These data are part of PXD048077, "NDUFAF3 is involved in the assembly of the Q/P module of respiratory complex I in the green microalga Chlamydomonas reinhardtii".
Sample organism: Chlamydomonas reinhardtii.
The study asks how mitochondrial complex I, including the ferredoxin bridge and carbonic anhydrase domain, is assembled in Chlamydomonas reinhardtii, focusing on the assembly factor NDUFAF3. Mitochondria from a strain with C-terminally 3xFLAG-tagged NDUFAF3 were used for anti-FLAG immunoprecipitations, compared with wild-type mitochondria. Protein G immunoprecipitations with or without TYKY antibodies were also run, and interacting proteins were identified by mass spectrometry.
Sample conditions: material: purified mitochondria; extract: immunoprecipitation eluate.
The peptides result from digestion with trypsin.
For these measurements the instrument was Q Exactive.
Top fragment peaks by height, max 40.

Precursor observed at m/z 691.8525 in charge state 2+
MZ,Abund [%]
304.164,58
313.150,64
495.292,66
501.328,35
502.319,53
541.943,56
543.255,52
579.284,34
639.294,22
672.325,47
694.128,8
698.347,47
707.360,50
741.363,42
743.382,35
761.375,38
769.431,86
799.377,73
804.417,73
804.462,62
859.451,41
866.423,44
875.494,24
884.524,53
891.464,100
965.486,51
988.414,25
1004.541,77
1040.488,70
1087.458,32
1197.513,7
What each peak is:
* 707.36 = y7
* 804.42 = y8
* 891.46 = y9
* 1004.54 = y10
* 579.28 = b5
* 1040.49 = b10
Sequence: SYQLSPGYGSVPK
P(correct): 0.90
Cleavages seen: 5 of 12
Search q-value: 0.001
Protein: NIPSNAP domain-containing protein (CHLRE_01g015750v5, A0A2K3E5U6)
Location: 180-192
Measured neutral mass: 1381.690 Da
Order not fixed by the main ion series: S1-Q3, G7-S10, V11-K13